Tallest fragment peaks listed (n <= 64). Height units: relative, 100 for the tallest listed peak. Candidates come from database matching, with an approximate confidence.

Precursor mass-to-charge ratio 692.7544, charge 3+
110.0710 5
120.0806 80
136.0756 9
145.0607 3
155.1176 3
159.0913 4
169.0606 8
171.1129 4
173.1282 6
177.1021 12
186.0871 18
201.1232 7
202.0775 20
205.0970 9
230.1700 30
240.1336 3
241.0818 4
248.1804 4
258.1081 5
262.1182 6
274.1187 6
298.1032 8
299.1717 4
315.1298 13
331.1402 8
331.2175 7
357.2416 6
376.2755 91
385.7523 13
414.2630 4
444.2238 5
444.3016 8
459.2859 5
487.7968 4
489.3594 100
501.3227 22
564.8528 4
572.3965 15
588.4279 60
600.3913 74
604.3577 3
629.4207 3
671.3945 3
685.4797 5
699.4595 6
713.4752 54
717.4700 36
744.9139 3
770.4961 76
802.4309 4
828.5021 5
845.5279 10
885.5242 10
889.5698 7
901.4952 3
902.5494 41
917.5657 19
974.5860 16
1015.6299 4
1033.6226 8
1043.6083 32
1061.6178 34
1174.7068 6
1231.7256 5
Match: no confident match
Observed mass: 2075.241 Da

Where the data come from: This sample is of Chryseobacterium sp. P567 origin. Sample conditions: strain: WX1; material: cells; time: 24 h; medium: doxycycline degradation medium. Proteolysis was carried out with trypsin. The instrument in this experiment was Orbitrap Exploris 480; ions were fragmented by HCD.